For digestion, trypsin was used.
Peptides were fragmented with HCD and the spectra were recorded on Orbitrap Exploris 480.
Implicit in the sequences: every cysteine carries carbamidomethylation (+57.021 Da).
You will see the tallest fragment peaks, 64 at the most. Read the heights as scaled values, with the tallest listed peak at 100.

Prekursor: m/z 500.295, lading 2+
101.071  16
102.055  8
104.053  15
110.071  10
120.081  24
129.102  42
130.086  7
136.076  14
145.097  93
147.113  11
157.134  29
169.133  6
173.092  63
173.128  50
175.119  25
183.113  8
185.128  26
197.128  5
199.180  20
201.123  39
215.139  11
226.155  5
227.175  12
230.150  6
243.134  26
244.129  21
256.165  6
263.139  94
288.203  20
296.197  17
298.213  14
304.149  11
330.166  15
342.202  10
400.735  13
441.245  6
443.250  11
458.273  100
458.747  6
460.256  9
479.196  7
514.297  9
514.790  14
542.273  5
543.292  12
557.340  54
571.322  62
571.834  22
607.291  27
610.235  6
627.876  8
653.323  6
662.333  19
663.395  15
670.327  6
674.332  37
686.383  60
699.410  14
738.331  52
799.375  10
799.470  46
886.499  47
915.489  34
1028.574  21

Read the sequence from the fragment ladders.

From precursor m/z 500.295 and charge 2+, the neutral mass comes to 998.575 Da.

We read the y series from the C-terminus, starting from water plus a proton (19.018):
y1 175.119: +156.101 = R
y 458.273: +283.154 = an open gap
y 557.340: +99.067 = V
y 686.383: +129.043 = E
y 799.470: +113.087 = L/I
y 886.499: +87.029 = S
What is left from the last y ion to MH+: 113.08 = L/I

b series (read from the N-terminus; start 1.007, a proton):
b2 201.123: +200.116 = a gap that may be L/I + S, or T + V (this step gives no order)
b4 443.250: +242.127 = a gap that may be E + L/I, or K + N (this step gives no order)

Sequence with mass gaps: LSLEV[283.154]R. Mass does not tell L from I, so L stands for either.

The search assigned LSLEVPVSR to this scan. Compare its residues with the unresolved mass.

PVS weighs 283.153, for the gap of 283.154.
Total: 998.576 Da calculated, 998.575 Da from the precursor.

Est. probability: 99%
Marked peaks:
175.119	y1
458.273	y4
557.340	y5
686.383	y6
799.470	y7
886.499	y8
201.123	b2
443.250	b4
441.245	y4-NH3
183.113	b2-H2O
296.197	b3-H2O
173.128	a2
330.166	internal SLE
342.202	internal LEV
102.055	immonium E
Likely co-fragmented peptide: TAAILLDTKGPEIR, 3+, precursor 499.96. Ions: b2 173.092, b3 244.129, y2 288.203, y4 514.297, y5 571.322, y6 699.410, y8 915.489, y9 1028.574